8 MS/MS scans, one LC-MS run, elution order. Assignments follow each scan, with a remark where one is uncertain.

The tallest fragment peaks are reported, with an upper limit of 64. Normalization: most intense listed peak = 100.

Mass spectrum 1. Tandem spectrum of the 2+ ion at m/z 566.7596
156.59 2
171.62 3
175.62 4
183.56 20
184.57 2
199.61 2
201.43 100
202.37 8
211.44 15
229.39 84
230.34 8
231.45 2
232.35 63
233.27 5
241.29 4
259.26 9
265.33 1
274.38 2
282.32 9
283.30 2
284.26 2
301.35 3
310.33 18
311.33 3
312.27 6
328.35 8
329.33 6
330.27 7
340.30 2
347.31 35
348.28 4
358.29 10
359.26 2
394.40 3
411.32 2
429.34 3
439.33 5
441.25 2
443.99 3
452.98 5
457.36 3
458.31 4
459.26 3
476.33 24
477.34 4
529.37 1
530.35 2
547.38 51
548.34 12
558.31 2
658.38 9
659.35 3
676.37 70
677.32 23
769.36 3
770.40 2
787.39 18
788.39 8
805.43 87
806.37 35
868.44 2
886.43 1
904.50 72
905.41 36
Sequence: EVVEEAEN(deam)GR, 90%
Precursor mass error: +0.2 ppm
Assigned peaks: {"y2 +GR": 232.35, "y3 +N(deam)": 347.31, "y4 +E": 476.33, "y5 +A": 547.38, "y5++": 274.38, "y6 +E": 676.37, "y7 +E": 805.43, "y8 +V": 904.50, "y8++": 452.98, "b2 +EV": 229.39, "b3 +V": 328.35, "b4 +E": 457.36, "y3-NH3": 330.27, "y4-H2O": 458.31, "y5-H2O": 529.37, "y6-H2O": 658.38, "y7-H2O": 787.39, "b3-H2O": 310.33, "b4-H2O": 439.33, "a2": 201.43, "a4": 429.34, "y4 M+1": 477.34, "y5 M+1": 548.34, "y6 M+1": 677.32, "y7 M+1": 806.37, "y8 M+1": 905.41}

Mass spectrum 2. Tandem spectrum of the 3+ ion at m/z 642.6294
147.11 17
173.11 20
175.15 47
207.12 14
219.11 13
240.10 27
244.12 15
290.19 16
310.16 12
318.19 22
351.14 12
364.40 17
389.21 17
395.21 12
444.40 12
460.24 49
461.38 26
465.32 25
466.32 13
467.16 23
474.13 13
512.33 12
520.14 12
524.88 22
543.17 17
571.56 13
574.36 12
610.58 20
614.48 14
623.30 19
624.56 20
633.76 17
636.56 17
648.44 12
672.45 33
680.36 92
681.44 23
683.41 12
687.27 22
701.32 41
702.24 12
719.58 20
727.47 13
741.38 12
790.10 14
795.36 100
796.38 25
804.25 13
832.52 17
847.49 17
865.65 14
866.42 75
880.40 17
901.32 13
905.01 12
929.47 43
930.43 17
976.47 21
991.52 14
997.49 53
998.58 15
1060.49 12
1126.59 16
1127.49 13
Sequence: (ac)-SKPGAAM(ox)VEMADGYAVDR, 80%
Assigned peaks: {"y1 +R": 175.15, "y2 +D": 290.19, "y3 +V": 389.21, "y4 +A": 460.24, "y5 +Y": 623.30, "y6 +G": 680.36, "y7 +D": 795.36, "y8 +A": 866.42, "y9 +M": 997.49, "y10 +E": 1126.59, "y12++ +M(ox)V": 687.27, "b7": 701.32, "b7++": 351.14, "b9 +VE": 929.47, "b10 +M": 1060.49, "b4-NH3": 395.21, "b9++ or b5-H2O": 465.32, "y6 M+1": 681.44, "b7 M+1": 702.24, "y7 M+1": 796.38, "b9 M+1": 930.43, "y9 M+1": 998.58, "y10 M+1": 1127.49}

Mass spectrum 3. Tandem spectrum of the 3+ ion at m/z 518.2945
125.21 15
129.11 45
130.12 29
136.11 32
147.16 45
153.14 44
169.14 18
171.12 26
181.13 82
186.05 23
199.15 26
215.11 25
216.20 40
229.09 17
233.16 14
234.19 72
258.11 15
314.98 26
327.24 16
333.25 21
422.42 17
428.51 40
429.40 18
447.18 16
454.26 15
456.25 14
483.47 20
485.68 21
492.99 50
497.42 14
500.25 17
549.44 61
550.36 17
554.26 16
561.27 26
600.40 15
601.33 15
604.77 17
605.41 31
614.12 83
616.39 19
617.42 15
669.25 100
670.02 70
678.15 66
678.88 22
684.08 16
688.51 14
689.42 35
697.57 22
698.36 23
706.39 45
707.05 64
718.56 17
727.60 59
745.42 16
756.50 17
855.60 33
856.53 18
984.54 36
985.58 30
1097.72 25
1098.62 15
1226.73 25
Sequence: (ac)-VGQEIEVRPGIVSK, 85%
Precursor mass error: -0.2 ppm
Assigned peaks: {"y1 +K": 147.16, "y2 +S": 234.19, "y3 +V": 333.25, "y6 +PGI": 600.40, "y7 +R": 756.50, "y8 +V": 855.60, "y8++": 428.51, "y9 +E": 984.54, "y9++": 492.99, "y10 +I": 1097.72, "y10++": 549.44, "y11 +E": 1226.73, "y11++": 614.12, "y12++ +Q": 678.15, "y13++ +G": 706.39, "b2 +(ac)-VG": 199.15, "b3 +Q": 327.24, "b4 +E": 456.25, "b6 +IE": 698.36, "b10++": 554.26, "y1-H2O": 129.11, "y2-H2O": 216.20, "y13-H2O++": 697.57, "b2-H2O": 181.13, "a2": 171.12, "y8 M+1": 856.53, "y10 M+1": 1098.62}

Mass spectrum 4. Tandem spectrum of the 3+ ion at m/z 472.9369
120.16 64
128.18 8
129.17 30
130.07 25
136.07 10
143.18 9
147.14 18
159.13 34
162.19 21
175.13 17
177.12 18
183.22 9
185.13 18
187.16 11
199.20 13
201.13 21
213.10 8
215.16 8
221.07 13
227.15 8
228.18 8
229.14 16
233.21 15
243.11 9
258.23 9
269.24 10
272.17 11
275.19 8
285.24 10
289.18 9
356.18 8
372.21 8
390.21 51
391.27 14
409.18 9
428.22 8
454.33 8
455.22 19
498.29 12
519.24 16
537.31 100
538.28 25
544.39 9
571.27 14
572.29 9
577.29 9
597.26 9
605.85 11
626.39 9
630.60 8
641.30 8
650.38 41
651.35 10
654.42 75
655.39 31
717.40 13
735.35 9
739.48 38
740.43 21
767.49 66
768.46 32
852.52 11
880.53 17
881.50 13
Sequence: (ac)-LRGEVGLLFTNR, 60%
Assigned peaks: {"y1 +R": 175.13, "y2 +N": 289.18, "y3 +T": 390.21, "y4 +F": 537.31, "y4++": 269.24, "y5 +L": 650.38, "b3++ +(ac)-LRG": 185.13, "b4 +E": 498.29, "b5 +V": 597.26, "b6 +G": 654.42, "b7 +L": 767.49, "b8 +L": 880.53, "y2-NH3": 272.17, "y3-H2O": 372.21, "y4-H2O": 519.24, "a1": 128.18, "F immonium": 120.16, "y3 M+1": 391.27, "y4 M+1": 538.28, "y5 M+1": 651.35, "b6 M+1": 655.39, "b7 M+1": 768.46}

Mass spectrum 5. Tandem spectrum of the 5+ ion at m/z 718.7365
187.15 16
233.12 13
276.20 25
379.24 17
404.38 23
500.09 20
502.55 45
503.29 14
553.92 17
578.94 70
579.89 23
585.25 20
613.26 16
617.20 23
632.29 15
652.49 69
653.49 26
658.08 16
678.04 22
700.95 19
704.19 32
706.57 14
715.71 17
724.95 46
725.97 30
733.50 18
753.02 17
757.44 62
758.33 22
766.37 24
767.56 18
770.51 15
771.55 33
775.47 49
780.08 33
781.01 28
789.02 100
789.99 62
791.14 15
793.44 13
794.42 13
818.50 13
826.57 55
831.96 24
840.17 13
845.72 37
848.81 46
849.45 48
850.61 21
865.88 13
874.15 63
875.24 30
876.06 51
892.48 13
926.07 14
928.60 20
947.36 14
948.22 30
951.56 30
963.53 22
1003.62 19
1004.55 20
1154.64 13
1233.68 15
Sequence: not identified

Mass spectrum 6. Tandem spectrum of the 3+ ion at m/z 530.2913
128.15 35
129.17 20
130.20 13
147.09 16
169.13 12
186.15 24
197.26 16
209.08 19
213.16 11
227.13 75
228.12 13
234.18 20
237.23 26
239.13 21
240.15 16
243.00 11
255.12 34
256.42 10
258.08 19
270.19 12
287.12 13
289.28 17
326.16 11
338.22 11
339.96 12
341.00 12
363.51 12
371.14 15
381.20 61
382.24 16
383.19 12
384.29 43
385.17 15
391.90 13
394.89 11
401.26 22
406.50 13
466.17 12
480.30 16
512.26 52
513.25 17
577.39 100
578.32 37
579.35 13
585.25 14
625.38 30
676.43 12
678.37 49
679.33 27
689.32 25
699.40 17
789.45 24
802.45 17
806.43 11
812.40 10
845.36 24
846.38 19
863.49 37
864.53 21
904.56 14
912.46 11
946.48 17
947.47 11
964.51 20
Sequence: (ac)-VLEQLTGQTPVFSK, 90%
Precursor mass error: +0.8 ppm; Source protein: Large ribosomal subunit protein uL5 (RPL11, P62913); Position in protein: 39-52
Assigned peaks: {"y1 +K": 147.09, "y2 +S": 234.18, "y3 +F": 381.20, "y4 +V": 480.30, "y5 +P": 577.39, "y5++": 289.28, "y6 +T": 678.37, "y7 +Q": 806.43, "y8 +G": 863.49, "y9 +T": 964.51, "b2 +(ac)-VL": 255.12, "b2++": 128.15, "b3 +E": 384.29, "b4 +Q": 512.26, "b5 +L": 625.38, "y7-NH3": 789.45, "a2": 227.13, "y3 M+1": 382.24, "b3 M+1": 385.17, "b4 M+1": 513.25, "y5 M+1": 578.32, "y6 M+1": 679.33, "y8 M+1": 864.53}

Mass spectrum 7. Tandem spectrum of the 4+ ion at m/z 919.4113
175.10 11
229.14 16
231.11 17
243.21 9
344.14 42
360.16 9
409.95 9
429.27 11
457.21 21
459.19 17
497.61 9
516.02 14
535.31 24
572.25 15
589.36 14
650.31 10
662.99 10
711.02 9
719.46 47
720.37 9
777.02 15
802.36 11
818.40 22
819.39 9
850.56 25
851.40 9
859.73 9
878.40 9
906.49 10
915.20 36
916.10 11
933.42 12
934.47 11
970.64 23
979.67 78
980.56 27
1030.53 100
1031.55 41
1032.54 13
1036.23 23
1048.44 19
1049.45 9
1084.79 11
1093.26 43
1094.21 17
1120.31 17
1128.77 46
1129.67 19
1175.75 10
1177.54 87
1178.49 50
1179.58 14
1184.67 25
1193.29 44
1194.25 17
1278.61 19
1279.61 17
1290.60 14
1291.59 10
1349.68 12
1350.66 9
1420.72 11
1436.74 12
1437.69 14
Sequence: (ac)-KADYQAVDDEIEANLEEFDISEDDIDDGFRR, 35%
Assigned peaks: {"y1 +R": 175.10, "y4 +GFR": 535.31, "y5 +D": 650.31, "y7 +ID": 878.40, "y11++": 662.99, "y12 +I": 1437.69, "y13++ +D": 777.02, "y16++ +EEF": 979.67, "y17++ +L": 1036.23, "y18++ +N": 1093.26, "y19++ +A": 1128.77, "y20++ +E": 1193.29, "b6++": 360.16, "b7 +V": 818.40, "b7++": 409.95, "b8 +D": 933.42, "b9 +D": 1048.44, "b10 +E": 1177.54, "b10++": 589.36, "b11 +I": 1290.60, "b15++": 859.73, "b9-H2O": 1030.53, "b6 or y12++": 719.46, "y14++ or b15-H2O++": 850.56, "b7 M+1": 819.39, "b9-H2O M+1": 1031.55, "b9 M+1": 1049.45, "b10 M+1": 1178.49, "b11 M+1": 1291.59}

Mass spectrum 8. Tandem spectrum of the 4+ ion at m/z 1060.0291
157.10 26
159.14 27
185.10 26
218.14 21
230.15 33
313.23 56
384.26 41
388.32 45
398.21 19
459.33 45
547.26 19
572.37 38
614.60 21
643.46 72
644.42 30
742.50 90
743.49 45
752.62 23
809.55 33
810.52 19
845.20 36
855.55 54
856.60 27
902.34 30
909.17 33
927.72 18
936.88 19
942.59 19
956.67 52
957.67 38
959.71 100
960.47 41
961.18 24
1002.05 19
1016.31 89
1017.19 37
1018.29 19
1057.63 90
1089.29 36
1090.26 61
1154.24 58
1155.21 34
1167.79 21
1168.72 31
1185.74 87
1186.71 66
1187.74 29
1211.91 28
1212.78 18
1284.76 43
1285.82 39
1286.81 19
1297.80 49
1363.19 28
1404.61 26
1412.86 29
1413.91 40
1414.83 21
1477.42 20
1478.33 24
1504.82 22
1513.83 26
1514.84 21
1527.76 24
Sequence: AIQAYGM(ox)KPHDIFEANDLFEN(deam)GNMTQVQTTLVALAGLAK, 50% / AIQAYGM(ox)KPHDIFEAN(deam)DLFENGNMTQVQTTLVALAGLAK, 25% / AIQAYGM(ox)KPHDIFEANDLFENGN(deam)MTQVQTTLVALAGLAK, 15%
The doubt is over which residue is modified.
Assigned peaks, assuming the first: {"y2 +AK": 218.14, "y4 +GL": 388.32, "y5 +A": 459.33, "y5++": 230.15, "y6 +L": 572.37, "y7 +A": 643.46, "y8 +V": 742.50, "y9 +L": 855.55, "y10 +T": 956.67, "y11 +T": 1057.63, "y12 +Q": 1185.74, "y13 +V": 1284.76, "y14 +Q": 1412.86, "y15 +T": 1513.83, "b2 +AI": 185.10, "b3 +Q": 313.23, "b4 +A": 384.26, "b5 +Y": 547.26, "b14++": 809.55, "b15++ +A": 845.20, "b17++ +ND": 959.71, "b18++ +L": 1016.31, "b20++ +FE": 1154.24, "b25+++": 942.59, "b26++ +Q": 1477.42, "y12-H2O": 1167.79, "y12-NH3": 1168.72, "a2 or b3++": 157.10, "b21++ or y33+++": 1211.91, "b25-NH3++ or b25-H2O++": 1404.61, "y7 M+1": 644.42, "y8 M+1": 743.49, "y9 M+1": 856.60, "y10 M+1": 957.67, "y12 M+1": 1186.71, "y13 M+1": 1285.82, "y15 M+1": 1514.84}

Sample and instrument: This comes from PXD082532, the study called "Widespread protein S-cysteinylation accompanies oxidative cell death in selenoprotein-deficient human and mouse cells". Organisms in this study: Homo sapiens and Mus musculus. Sample conditions: extract: in-gel tryptic digest. enzyme=trypsin. Fragment spectra were generated by HCD and measured on Orbitrap Fusion Lumos. Fragment tolerance: 0.5 m/z.